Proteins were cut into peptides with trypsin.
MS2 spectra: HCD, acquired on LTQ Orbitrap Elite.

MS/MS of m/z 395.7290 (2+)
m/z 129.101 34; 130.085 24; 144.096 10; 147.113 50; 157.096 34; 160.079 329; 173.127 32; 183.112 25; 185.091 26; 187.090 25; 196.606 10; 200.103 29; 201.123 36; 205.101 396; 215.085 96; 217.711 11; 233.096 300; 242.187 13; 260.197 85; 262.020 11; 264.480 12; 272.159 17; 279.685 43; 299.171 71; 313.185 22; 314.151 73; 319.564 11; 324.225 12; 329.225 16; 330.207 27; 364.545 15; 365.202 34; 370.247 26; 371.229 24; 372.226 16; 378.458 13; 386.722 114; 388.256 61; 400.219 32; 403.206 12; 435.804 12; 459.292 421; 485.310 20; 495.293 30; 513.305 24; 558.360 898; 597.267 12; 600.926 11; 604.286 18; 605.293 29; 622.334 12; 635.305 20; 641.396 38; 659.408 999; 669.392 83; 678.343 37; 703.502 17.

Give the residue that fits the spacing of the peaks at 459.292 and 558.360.
Gap 99.068: valine (V), residue mass 99.068.

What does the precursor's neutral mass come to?
(m/z − 1.00728) × 2 = 789.443 Da.

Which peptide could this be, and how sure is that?
MTVAQLK
Posterior probability: 99%

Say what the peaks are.
129.101 -> y1-H2O+; 130.085 -> y1-NH3+; 147.113 -> y1+; 173.127 -> TV-CO internal; 183.112 -> TV-H2O internal; 200.103 -> AQ internal; 201.123 -> TV internal; 205.101 -> a2+; 215.085 -> b2-H2O+; 233.096 -> b2+; 242.187 -> y2-H2O+; 260.197 -> y2+; 272.159 -> TVA internal; 279.685 -> y5++; 299.171 -> VAQ internal; 313.185 -> AQL internal; 314.151 -> b3-H2O+; 330.207 -> y6++; 370.247 -> y3-H2O+; 371.229 -> y3-NH3+; 386.722 -> prec-H2O++; 388.256 -> y3+; 400.219 -> TVAQ internal; 403.206 -> b4+; 459.292 -> y4+; 558.360 -> y5+; 641.396 -> y6-H2O+; 659.408 -> y6+